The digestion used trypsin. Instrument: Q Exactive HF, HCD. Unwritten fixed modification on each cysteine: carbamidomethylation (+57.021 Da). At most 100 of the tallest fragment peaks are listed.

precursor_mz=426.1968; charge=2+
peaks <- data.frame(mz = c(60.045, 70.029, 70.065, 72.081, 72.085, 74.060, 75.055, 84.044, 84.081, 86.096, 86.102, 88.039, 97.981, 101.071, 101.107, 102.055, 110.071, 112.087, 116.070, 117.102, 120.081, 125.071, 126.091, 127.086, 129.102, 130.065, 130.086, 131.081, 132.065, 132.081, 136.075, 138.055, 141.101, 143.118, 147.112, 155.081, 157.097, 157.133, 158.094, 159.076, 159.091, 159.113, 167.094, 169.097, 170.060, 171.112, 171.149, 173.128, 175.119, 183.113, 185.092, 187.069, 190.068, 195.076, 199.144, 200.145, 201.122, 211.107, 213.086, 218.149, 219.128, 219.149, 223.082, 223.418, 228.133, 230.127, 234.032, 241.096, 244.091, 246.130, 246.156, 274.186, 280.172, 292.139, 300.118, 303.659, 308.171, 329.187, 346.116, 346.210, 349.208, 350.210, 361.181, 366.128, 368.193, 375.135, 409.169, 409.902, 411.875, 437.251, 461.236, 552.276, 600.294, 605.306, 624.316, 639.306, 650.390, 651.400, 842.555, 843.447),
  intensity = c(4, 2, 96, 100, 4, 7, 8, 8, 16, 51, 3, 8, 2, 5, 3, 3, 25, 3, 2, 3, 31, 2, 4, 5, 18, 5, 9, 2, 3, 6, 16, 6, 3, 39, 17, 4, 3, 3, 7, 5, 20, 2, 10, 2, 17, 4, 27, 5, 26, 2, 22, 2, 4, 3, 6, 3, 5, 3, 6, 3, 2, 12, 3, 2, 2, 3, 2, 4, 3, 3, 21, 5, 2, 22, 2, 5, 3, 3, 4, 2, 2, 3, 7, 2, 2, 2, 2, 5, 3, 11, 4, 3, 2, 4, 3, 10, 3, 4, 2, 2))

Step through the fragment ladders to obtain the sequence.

The precursor, m/z 426.1968 with charge state 2+, has neutral mass 850.379 Da.

Reading from the C-terminal end, the y series starts at water plus a proton (19.018):
y1 175.119: +156.101 = R
y2 274.186: +99.067 = V
y3 437.251: +163.065 = Y
y4 552.276: +115.025 = D
y5 639.306: +87.030 = S
Step from the final y ion to the whole peptide (MH+): 212.08 = a gap consistent with D + P

b series read N-terminus first; origin at a proton (1.007):
b2 213.086: +212.079 = a gap consistent with D + P
b3 300.118: +87.032 = S

Together the steps give <gap 212.079>SDYVR, with each open stretch written as its mass.

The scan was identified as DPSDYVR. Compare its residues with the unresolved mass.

DP weighs 212.080, for the gap of 212.079.
Total: 850.382 Da calculated, 850.379 Da from the precursor.

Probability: 99%
Matched peaks:
ion	m/z
imm. S	60.05
imm. P	70.07
imm. V	72.08
a1	88.04
imm. R-NH3	112.09
imm. Y	136.08
y1-NH3	158.09
y1	175.12
a2	185.09
b2-H2O	195.08
b2	213.09
y2	274.19
b3	300.12
int SDY	366.13
y3	437.25
y4	552.28
y5	639.31